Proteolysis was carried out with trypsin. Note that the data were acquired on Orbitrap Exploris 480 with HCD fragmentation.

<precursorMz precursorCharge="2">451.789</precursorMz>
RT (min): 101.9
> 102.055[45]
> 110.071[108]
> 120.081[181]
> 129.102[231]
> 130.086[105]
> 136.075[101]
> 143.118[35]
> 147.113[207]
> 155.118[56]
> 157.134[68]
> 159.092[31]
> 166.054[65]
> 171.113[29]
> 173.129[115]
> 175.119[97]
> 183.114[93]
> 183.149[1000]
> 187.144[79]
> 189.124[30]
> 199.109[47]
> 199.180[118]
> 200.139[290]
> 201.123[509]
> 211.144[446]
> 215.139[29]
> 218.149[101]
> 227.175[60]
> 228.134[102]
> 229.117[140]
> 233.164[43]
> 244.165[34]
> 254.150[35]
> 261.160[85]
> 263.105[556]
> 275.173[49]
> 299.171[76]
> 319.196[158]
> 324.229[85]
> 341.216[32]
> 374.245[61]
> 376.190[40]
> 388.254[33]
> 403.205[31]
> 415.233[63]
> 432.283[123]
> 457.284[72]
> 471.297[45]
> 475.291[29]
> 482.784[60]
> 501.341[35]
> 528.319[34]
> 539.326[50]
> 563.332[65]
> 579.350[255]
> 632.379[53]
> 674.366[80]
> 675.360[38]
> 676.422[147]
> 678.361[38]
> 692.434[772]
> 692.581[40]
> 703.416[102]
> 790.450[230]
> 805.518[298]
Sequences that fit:
  PIIFLTAK | 0.98
PTMs: none
Formula: C45H75N9O10
Explained intensity: 63%
Residues whose order the peaks leave open: none
Interpreted peaks: 147.113: y1; 218.149: y2; 319.196: y3; 432.283: y4; 579.350: y5; 692.434: y6; 805.518: y7; 211.144: b2; 324.229: b3; 471.297: b4; 129.102: y1-18; 130.086: y1-17; 200.139: y2-18; 201.123: y2-17; 183.149: a2; 187.144: internal LT-28; 199.180: internal II-28; 215.139: internal LT; 227.175: internal II; 233.164: internal IF-28; 261.160: internal IF; 374.245: internal IIF; 475.291: internal IFLT; 120.081: F immonium